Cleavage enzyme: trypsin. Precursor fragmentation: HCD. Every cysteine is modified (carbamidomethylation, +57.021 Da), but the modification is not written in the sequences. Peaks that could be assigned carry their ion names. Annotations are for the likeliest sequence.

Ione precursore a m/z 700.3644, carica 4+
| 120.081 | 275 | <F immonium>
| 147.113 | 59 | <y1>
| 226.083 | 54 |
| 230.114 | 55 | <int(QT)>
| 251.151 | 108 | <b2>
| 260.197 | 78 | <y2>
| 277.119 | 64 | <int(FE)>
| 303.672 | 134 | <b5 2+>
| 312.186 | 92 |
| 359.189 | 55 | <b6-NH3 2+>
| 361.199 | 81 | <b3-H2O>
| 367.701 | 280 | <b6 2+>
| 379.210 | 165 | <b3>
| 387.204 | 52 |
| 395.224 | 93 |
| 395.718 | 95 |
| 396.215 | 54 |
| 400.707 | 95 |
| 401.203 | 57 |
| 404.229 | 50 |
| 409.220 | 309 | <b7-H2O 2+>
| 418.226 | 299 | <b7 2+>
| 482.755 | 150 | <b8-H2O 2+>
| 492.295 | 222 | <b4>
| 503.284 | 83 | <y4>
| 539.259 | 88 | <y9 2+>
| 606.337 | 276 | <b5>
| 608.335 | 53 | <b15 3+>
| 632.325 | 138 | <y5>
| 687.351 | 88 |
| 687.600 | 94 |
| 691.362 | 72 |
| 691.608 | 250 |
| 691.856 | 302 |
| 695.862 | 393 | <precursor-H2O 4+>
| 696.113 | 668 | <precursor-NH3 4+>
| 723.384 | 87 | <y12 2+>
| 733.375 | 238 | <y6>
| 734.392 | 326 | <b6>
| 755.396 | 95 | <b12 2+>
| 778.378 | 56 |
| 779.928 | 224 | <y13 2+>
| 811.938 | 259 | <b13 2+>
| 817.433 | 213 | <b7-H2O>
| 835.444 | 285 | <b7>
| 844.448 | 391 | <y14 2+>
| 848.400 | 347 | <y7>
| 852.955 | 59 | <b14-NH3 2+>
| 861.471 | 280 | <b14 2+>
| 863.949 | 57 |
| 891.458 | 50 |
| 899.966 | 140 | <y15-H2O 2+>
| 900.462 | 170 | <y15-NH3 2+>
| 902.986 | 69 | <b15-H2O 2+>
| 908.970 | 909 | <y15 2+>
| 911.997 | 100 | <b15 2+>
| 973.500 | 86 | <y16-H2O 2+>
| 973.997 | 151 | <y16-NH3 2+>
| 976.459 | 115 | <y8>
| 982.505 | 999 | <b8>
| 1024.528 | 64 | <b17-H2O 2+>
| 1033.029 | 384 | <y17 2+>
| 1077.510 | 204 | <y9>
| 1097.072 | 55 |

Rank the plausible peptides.
HLQINQTFEELRLVTQDTENELK
Chance of being right: 0.99

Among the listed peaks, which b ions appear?
b2, b3, b4, b5, b6, b7, b8, b12, b13, b14 and b15.